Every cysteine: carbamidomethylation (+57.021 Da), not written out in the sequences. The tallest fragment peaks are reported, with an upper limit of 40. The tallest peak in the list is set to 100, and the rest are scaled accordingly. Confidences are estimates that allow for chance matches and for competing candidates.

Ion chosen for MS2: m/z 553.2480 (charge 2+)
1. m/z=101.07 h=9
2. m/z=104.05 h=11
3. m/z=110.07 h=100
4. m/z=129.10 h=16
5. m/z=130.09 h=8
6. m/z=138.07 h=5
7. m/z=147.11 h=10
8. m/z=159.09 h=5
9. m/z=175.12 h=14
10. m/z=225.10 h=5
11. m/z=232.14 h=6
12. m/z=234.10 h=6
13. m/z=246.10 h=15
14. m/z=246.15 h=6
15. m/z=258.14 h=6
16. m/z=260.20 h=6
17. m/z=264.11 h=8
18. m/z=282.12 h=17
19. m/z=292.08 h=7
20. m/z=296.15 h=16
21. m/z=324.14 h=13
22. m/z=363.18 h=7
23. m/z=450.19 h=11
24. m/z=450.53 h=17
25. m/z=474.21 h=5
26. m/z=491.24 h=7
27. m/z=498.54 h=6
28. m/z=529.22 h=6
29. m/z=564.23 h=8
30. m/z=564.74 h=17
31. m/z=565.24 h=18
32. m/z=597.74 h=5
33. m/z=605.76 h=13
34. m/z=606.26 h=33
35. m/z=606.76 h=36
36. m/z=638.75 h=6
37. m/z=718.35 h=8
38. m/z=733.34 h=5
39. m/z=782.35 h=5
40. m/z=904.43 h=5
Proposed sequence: HWAM[Oxidation]SMAQK
How sure: 45%
Not ruled out: HWAMSM[Oxidation]AQK (40%)
Explained peaks under the best match:
1. m/z=101.07 h=9 annotation=imm(Q)
2. m/z=104.05 h=11 annotation=imm(M)
3. m/z=110.07 h=100 annotation=imm(H)
4. m/z=129.10 h=16 annotation=y1-18
5. m/z=130.09 h=8 annotation=y1-17
6. m/z=138.07 h=5 annotation=?
7. m/z=147.11 h=10 annotation=y1
8. m/z=159.09 h=5 annotation=imm(W)
9. m/z=175.12 h=14 annotation=?
10. m/z=225.10 h=5 annotation=?
11. m/z=232.14 h=6 annotation=?
12. m/z=234.10 h=6 annotation=?
13. m/z=246.10 h=15 annotation=?
14. m/z=246.15 h=6 annotation=?
15. m/z=258.14 h=6 annotation=y2-17
16. m/z=260.20 h=6 annotation=?
17. m/z=264.11 h=8 annotation=?
18. m/z=282.12 h=17 annotation=?
19. m/z=292.08 h=7 annotation=?
20. m/z=296.15 h=16 annotation=a2
21. m/z=324.14 h=13 annotation=b2
22. m/z=363.18 h=7 annotation=?
23. m/z=450.19 h=11 annotation=?
24. m/z=450.53 h=17 annotation=?
25. m/z=474.21 h=5 annotation=?
26. m/z=491.24 h=7 annotation=?
27. m/z=498.54 h=6 annotation=?
28. m/z=529.22 h=6 annotation=?
29. m/z=564.23 h=8 annotation=?
30. m/z=564.74 h=17 annotation=?
31. m/z=565.24 h=18 annotation=?
32. m/z=597.74 h=5 annotation=?
33. m/z=605.76 h=13 annotation=?
34. m/z=606.26 h=33 annotation=?
35. m/z=606.76 h=36 annotation=?
36. m/z=638.75 h=6 annotation=?
37. m/z=718.35 h=8 annotation=y7-64
38. m/z=733.34 h=5 annotation=?
39. m/z=782.35 h=5 annotation=y7
40. m/z=904.43 h=5 annotation=y8-64

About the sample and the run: The enzyme used for digestion was trypsin. Run on Q Exactive HF, fragmented with HCD.